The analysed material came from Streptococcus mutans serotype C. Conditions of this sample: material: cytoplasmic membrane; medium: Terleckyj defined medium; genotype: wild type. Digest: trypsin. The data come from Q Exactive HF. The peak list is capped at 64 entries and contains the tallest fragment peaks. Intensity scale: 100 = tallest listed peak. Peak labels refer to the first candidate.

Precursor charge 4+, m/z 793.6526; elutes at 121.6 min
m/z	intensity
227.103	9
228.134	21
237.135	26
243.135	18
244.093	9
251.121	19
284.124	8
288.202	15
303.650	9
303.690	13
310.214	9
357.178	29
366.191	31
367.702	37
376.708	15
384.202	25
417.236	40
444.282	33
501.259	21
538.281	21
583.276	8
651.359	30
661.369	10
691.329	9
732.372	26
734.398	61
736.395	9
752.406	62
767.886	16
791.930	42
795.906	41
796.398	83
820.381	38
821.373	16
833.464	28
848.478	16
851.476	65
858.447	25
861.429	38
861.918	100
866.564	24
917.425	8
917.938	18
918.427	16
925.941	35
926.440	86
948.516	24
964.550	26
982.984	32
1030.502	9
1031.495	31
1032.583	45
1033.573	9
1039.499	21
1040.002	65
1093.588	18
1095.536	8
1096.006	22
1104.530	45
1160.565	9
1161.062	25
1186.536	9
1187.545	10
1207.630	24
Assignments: 366.191 is y6(2+), 501.259 is y8(2+) +NR, 732.372 is y12(2+), 767.886 is y13(2+) +A, 796.398 is y14(2+) +G, 861.918 is y15(2+) +M, 926.440 is y16(2+) +E, 982.984 is y17(2+) +L, 1040.002 is y18(2+) +N, 1104.530 is y19(2+) +E, 1161.062 is y20(2+) +L, 237.135 is b2 +HV, 384.202 is b3 +F, 538.281 is b5 +PG, 651.359 is b6 +L, 752.406 is b7 +T, 376.708 is b7(2+), 851.476 is b8 +V, 964.550 is b9 +L, 1093.588 is b10 +E, 1207.630 is b11 +N, 357.178 is y6-18(2+), 1186.536 is y10-17, 917.425 is y16-18(2+), 917.938 is y16-17(2+), 1031.495 is y18-17(2+), 1095.536 is y19-18(2+), 1096.006 is y19-17(2+), 734.398 is b7-18, 367.702 is b7-18(2+), 833.464 is b8-18, 417.236 is b8-18(2+), 228.134 is internal NL, 243.135 is internal LE, 244.093 is internal EN, 1187.545 is y10-17 M+1
Leading candidate: HVFPGLTVLENLEMGAFLSN[+0.9840]NREENLAR (0.50) or HVFPGLTVLENLEMGAFLSNNREEN[+0.9840]LAR (0.35) or HVFPGLTVLENLEMGAFLSNN[+0.9840]REENLAR (0.05)
Protein: ABC transporter ATP-binding protein (IGS65_000440, A0AAX1K2H8) | Organism: Streptococcus mutans | Precursor neutral mass: 3170.581 Da